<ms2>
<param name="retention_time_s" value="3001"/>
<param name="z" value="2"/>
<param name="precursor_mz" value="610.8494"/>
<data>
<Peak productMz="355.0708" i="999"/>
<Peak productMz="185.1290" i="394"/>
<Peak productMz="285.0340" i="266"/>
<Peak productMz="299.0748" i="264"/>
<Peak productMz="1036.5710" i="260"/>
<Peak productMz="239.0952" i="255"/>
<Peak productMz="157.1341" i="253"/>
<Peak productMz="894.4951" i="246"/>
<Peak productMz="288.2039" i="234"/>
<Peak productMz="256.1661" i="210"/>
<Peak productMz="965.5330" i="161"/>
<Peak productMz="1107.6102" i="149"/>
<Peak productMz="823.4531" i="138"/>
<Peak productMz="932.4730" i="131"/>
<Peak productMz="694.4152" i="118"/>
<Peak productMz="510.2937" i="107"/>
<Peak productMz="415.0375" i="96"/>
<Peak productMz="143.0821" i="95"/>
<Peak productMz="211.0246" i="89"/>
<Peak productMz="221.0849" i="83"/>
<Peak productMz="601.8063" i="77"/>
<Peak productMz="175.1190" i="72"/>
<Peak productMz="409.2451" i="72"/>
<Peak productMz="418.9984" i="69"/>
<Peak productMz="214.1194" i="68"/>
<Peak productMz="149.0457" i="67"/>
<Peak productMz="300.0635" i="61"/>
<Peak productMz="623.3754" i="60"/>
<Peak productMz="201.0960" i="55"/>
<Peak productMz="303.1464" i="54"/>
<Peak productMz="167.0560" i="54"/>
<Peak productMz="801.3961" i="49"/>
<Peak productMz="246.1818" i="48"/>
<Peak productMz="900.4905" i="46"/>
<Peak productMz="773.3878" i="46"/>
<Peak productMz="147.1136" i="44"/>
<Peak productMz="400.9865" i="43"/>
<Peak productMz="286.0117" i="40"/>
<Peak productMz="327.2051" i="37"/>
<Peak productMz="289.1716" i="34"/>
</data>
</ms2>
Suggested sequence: IAAAAEALTYVK
Probability: 0.99
Formula: C56H93N13O17 | Explained intensity: 44% | Organism: Brucella abortus | Observed mass: 1219.684 Da | Residues whose order the peaks leave open: none
Peak labels:
m/z 147.11: y1
m/z 246.18: y2
m/z 409.25: y3
m/z 510.29: y4
m/z 623.38: y5
m/z 694.42: y6
m/z 823.45: y7
m/z 894.50: y8
m/z 965.53: y9
m/z 1036.57: y10
m/z 1107.61: y11
m/z 185.13: b2
m/z 256.17: b3
m/z 327.21: b4
m/z 157.13: a2
m/z 143.08: internal-AA
m/z 214.12: internal-AAA

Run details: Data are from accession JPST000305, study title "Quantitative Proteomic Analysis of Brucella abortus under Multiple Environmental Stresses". Material from Brucella abortus was analysed. Experimental condition: strain: 104-M; material: cells. The sample was digested using trypsin. Spectra were acquired on Q Exactive.